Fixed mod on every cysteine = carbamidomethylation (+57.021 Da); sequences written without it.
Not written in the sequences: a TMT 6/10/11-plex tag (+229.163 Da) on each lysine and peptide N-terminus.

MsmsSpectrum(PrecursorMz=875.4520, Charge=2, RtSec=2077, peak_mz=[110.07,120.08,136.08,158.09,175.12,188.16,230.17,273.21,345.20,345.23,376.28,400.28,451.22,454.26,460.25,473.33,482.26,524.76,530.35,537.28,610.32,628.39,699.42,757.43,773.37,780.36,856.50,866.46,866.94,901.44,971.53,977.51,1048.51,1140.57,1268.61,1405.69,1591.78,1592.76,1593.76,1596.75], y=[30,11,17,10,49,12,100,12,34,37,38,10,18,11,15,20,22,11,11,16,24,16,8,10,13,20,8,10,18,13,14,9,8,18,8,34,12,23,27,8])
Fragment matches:
* 175.12 = y1 +R
* 460.25 = y4 +DAV
* 977.51 = y8
* 1140.57 = y9 +Y
* 1268.61 = y10 +Q
* 345.20 = b1 +D
* 482.26 = b2 +H
* 610.32 = b3 +Q
* 773.37 = b4 +Y
* 901.44 = b5 +Q
* 1048.51 = b6 +F
* 524.76 = b6 2+
* 1405.69 = b9 +LED
* 158.09 = y1-NH3
* 454.26 = a2
* 866.94 = precursor-NH3 2+
* 110.07 = imm H
* 120.08 = imm F
* 136.08 = imm Y
* 230.17 = whole tag
Leading candidate: DHQYQFLEDAVR
Probability: 90%
Mods: only the fixed ones; Elemental formula: C75[13C]4H117N20[15N]O24; Theoretical neutral mass: 1748.8685 Da; Cleavages seen: 9 of 11; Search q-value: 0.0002; Precursor neutral mass: 1748.889 Da; Residues the ladder does not order: L7-E8, A10-V11

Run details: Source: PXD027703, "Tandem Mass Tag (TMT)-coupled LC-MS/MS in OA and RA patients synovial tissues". The biological material was derived from Homo sapiens. The sample: run type: fraction series; material: synovial tissue; mixed groups: rheumatoid arthritis pools and osteoarthritis pools; extract: high pH reversed-phase peptide fraction. The digesting enzyme was trypsin. MS/MS on Q Exactive, fragmentation by HCD.